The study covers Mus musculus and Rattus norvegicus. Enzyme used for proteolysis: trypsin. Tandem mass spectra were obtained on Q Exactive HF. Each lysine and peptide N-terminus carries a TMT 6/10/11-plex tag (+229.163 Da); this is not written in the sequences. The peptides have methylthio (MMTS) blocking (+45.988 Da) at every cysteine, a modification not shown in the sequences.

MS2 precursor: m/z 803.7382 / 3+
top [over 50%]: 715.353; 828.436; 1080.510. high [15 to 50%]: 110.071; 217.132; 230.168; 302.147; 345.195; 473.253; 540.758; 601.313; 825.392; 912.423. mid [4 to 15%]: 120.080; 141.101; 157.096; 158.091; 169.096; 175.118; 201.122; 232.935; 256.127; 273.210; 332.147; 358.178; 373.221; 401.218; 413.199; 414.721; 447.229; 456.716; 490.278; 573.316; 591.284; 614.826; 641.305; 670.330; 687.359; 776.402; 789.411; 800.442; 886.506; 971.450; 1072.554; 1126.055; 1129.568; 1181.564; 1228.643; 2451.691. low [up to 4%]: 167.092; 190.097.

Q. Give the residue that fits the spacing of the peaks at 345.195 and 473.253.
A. Difference 128.058, in line with glutamine (Q) (residue mass 128.059).

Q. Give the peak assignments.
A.
* 110.071 = Imm-H
* 120.080 = Imm-F
* 141.101 = internal PA-28
* 157.096 = internal GV
* 158.091 = y1-17
* 169.096 = internal PA
* 175.118 = y1
* 201.122 = internal VT
* 230.168 = intact tag
* 256.127 = internal PAS
* 302.147 = internal PFG
* 345.195 = b1
* 401.218 = internal PFGV
* 413.199 = y8^2+
* 447.229 = y4
* 456.716 = y9^2+
* 473.253 = b2
* 540.758 = y11^2+
* 573.316 = a3
* 591.284 = y12^2+
* 601.313 = b3
* 641.305 = y6
* 687.359 = a4
* 715.353 = b4
* 800.442 = a5
* 825.392 = y8
* 828.436 = b5
* 912.423 = y9
* 1072.554 = b7
* 1080.510 = y11
* 1129.568 = b8
* 1181.564 = y12
* 1228.643 = b9

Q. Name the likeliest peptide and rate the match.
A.
  DQQNLPFGVTPASPSGHSQGR | 0.99

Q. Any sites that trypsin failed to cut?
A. None.

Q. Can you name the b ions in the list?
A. b1, b2, b3, b4, b5, b7, b8 and b9.

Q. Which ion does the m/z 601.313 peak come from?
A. m/z 601.313 is due to b3, that is, the first 3 residues (DQQ), charge 1+.

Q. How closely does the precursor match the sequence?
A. Theoretical m/z = 803.7418, thus error = -4.5 ppm.